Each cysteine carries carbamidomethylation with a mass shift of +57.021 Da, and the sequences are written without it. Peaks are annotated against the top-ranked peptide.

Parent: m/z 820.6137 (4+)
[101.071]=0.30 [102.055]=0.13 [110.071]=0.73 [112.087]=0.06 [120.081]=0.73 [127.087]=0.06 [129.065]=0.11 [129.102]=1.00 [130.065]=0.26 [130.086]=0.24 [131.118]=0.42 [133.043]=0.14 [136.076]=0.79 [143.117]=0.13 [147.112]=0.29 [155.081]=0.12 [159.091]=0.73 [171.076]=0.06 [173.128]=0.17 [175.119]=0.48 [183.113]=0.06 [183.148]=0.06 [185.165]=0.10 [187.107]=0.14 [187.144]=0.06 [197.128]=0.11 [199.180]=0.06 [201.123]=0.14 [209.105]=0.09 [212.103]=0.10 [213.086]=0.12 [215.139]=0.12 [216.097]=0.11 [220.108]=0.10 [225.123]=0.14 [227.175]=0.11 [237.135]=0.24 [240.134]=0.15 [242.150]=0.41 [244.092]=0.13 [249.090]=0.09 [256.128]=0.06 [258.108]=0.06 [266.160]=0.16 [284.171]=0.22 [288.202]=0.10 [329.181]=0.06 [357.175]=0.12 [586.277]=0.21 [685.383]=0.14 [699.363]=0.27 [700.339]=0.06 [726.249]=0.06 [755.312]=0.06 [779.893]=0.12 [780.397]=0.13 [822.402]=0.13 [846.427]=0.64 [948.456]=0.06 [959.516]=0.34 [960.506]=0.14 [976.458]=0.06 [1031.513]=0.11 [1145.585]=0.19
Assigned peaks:
129.102	y1-H2O
120.081	imm(F)
159.091	imm(W)
110.071	imm(H)
846.427	y7
242.150	b2
959.516	y8
101.071	imm(Q)
147.112	y1
699.363	y6
130.086	y1-NH3
284.171	y2
586.277	y5
1145.585	y9
266.160	y2-H2O
133.043	imm(C(cam))
225.123	b2-NH3
102.055	imm(E)
213.086	int(PD)
216.097	int(QS)
209.105	int(AH)
249.090	int(M(ox)T)
258.108	int(EQ)
755.312	b6
329.181	b3
Peptide call: LQSECHPDTCTQM(ox)TATEQWIFLCAAHK, 90%
Modifications: oxidation on M13
Molecular formula: C138H211N39O46S4
Theoretical neutral mass: 3278.4253 Da
Mass error: +0.1 ppm
Bonds covered: 10 of 26
Species: Homo sapiens
Order taken from the database: L1-Q2, E4-H6, P7-Q18, C23-A25

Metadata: Derived from Homo sapiens. Sample details: material: peripheral blood mononuclear cells; treatment: inflammatory stimulation plus dexamethasone; extract: nuclear proteins; method: Q Exactive LC-MS/MS. Peptides were generated by digestion with trypsin. Fragmented by HCD.